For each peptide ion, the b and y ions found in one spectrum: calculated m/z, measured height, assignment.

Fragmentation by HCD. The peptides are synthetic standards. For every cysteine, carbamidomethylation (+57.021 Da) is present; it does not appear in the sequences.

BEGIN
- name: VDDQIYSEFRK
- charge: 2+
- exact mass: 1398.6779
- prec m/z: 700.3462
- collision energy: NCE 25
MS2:
- [147.1128,30] [y1]
- [215.1026,110] [b2]
- [303.2139,50] [y2]
- [330.1296,90] [b3]
- [450.2823,110] [y3]
- [458.1881,350] [b4]
- [471.7558,30] [y7(2+)]
- [535.7851,220] [y8(2+)]
- [571.2722,200] [b5]
- [579.3250,80] [y4]
- [593.2986,649] [y9(2+)]
- [627.2935,20] [b10(2+)]
- [650.8120,270] [y10(2+)]
- [666.3569,400] [y5]
- [734.3356,50] [b6]
- [829.4203,999] [y6]
- [942.5043,290] [y7]
- [950.4102,10] [b8]
- [1070.5629,50] [y8]
- [1185.5898,70] [y9]
- [1253.5797,30] [b10]
- [1300.6168,40] [y10]
END

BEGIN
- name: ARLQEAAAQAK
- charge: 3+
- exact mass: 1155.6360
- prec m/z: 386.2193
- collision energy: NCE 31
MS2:
- [147.1128,180] [y1]
- [218.1499,500] [y2]
- [228.1455,370] [b2]
- [235.1477,70] [b4(2+)]
- [244.6450,40] [y5(2+)]
- [299.6690,60] [b5(2+)]
- [341.2296,270] [b3]
- [346.2085,170] [y3]
- [417.2456,749] [y4]
- [469.2881,749] [b4]
- [488.2827,999] [y5]
- [559.3198,330] [y6]
- [598.3307,959] [b5]
- [669.3679,160] [b6]
- [688.3624,60] [y7]
- [740.4050,40] [b7]
END

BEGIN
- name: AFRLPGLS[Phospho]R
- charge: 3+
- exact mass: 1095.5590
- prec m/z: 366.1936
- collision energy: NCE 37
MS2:
- [175.1190,170] [y1]
- [188.1106,110] [b3(2+)]
- [219.1128,60] [b2]
- [375.2139,999] [b3]
- [488.2980,170] [b4]
- [642.3722,90] [b6]
END

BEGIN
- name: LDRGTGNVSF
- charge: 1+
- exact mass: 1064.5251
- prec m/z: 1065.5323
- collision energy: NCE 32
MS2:
- [253.1183,20] [y2]
- [385.2194,330] [b3]
- [442.2408,40] [b4]
- [543.2885,40] [b5]
- [600.3100,20] [b6]
- [681.3203,30] [y7]
- [714.3529,130] [b7]
- [813.4213,60] [b8]
- [837.4213,999] [y8]
- [900.4534,170] [b9]
- [952.4483,40] [y9]
END

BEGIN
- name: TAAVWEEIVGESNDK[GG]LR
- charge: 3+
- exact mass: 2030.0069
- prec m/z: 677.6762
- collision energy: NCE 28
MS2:
- [173.0921,669] [b2]
- [175.1190,90] [y1]
- [244.1292,759] [b3]
- [288.2030,70] [y2]
- [343.1976,210] [b4]
- [423.7250,60] [y6(2+)]
- [488.2463,20] [y7(2+)]
- [516.7571,110] [y8(2+)]
- [529.2769,70] [b5]
- [530.3409,80] [y3]
- [566.2913,160] [y9(2+)]
- [622.8333,60] [y10(2+)]
- [645.3679,90] [y4]
- [658.3195,70] [b6]
- [687.3546,130] [y11(2+)]
- [751.8759,160] [y12(2+)]
- [759.4108,130] [y5]
- [787.3621,130] [b7]
- [844.9155,559] [y13(2+)]
- [846.4428,370] [y6]
- [894.4498,180] [y14(2+)]
- [900.4462,70] [b8]
- [929.9683,250] [y15(2+)]
- [965.4869,30] [y16(2+)]
- [975.4854,170] [y7]
- [999.5146,20] [b9]
- [1032.5068,999] [y8]
- [1131.5753,480] [y9]
- [1244.6593,130] [y10]
- [1373.7019,70] [y11]
- [1502.7445,30] [y12]
END

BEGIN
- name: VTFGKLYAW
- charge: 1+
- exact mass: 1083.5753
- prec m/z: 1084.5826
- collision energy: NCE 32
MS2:
- [201.1234,150] [b2]
- [205.0972,90] [y1]
- [276.1343,40] [y2]
- [348.1918,90] [b3]
- [405.2133,200] [b4]
- [533.3082,519] [b5]
- [646.3923,999] [b6]
- [680.3766,270] [y5]
- [737.3981,100] [y6]
- [809.4556,430] [b7]
- [880.4927,300] [b8]
- [884.4665,50] [y7]
- [985.5142,40] [y8]
END

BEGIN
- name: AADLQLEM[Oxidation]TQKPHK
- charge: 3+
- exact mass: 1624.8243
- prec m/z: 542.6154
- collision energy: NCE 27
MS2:
- [143.0815,290] [b2]
- [147.1128,20] [y1]
- [258.1085,300] [b3]
- [371.1925,60] [b4]
- [381.2245,80] [y3]
- [443.2342,40] [y7(2+)]
- [499.2511,40] [b5]
- [507.7555,110] [y8(2+)]
- [509.3195,30] [y4]
- [564.2975,360] [y9(2+)]
- [612.3351,20] [b6]
- [628.3268,450] [y10(2+)]
- [637.3780,10] [y5]
- [684.8688,310] [y11(2+)]
- [738.4257,20] [y6]
- [742.3823,999] [y12(2+)]
- [777.9009,200] [y13(2+)]
- [885.4611,20] [y7]
- [1014.5037,30] [y8]
- [1127.5878,20] [y9]
END

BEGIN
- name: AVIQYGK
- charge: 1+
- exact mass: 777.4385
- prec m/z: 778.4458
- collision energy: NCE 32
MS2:
- [147.1128,50] [y1]
- [171.1128,310] [b2]
- [204.1343,280] [y2]
- [284.1969,410] [b3]
- [367.1976,999] [y3]
- [412.2554,360] [b4]
- [495.2562,430] [y4]
- [575.3188,130] [b5]
- [608.3402,500] [y5]
END

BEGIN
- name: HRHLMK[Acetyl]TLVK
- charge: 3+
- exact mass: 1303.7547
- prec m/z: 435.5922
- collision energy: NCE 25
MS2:
- [147.1128,779] [y1]
- [216.1167,40] [b3(2+)]
- [246.1812,120] [y2]
- [272.6588,250] [b4(2+)]
- [294.1673,60] [b2]
- [338.1790,100] [b5(2+)]
- [423.2318,220] [b6(2+)]
- [431.2262,230] [b3]
- [437.7751,130] [y7(2+)]
- [473.7556,799] [b7(2+)]
- [506.3046,100] [y8(2+)]
- [530.2977,999] [b8(2+)]
- [544.3103,60] [b4]
- [579.8318,589] [b9(2+)]
- [584.3552,180] [y9(2+)]
- [630.4185,150] [y5]
- [675.3508,40] [b5]
- [761.4590,230] [y6]
- [874.5430,40] [y7]
- [1059.5880,40] [b8]
END

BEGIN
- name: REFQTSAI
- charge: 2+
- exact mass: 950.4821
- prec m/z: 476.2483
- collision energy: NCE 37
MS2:
- [132.1019,999] [y1]
- [203.1390,420] [y2]
- [281.1426,110] [b4(2+)]
- [286.1510,270] [b2]
- [290.1711,10] [y3]
- [331.6665,20] [b5(2+)]
- [433.2194,709] [b3]
- [561.2780,629] [b4]
- [662.3256,220] [b5]
- [749.3577,490] [b6]
- [820.3948,280] [b7]
END